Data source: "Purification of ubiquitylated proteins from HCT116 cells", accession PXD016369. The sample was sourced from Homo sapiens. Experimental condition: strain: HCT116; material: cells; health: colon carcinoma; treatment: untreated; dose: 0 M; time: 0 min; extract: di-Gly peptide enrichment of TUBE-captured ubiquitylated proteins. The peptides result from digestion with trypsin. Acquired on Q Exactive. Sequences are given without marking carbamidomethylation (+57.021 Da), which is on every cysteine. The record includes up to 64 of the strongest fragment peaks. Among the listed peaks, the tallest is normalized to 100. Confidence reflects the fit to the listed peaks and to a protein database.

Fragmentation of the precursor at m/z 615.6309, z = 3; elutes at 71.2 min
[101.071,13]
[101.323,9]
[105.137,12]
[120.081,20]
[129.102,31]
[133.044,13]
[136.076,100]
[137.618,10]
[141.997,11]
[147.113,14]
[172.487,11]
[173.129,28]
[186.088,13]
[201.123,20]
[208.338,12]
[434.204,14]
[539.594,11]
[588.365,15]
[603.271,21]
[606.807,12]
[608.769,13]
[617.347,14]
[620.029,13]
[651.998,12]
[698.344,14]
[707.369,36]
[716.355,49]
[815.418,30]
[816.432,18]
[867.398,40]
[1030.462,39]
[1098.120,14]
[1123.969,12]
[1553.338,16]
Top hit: K[GG]SSGEIVYCGQVFEK 0.90
Monoisotopic mass: 1843.8774 Da; Mass error: -3.6 ppm; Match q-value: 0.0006; Protein match: Large ribosomal subunit protein eL20 (RPL18A, Q02543); Organism: Homo sapiens; Residues whose order the peaks leave open: K1-E5, G10-E14
Ions assigned:
147.11  y1
707.37  y6
867.40  y7
434.20  y7^2
1030.46  y8
603.27  b5
716.36  b6
815.42  b7
129.10  y1-18
698.34  b6-18
186.09  internal GQ
101.07  Q immonium
120.08  F immonium
133.04  C(cam) immonium
136.08  Y immonium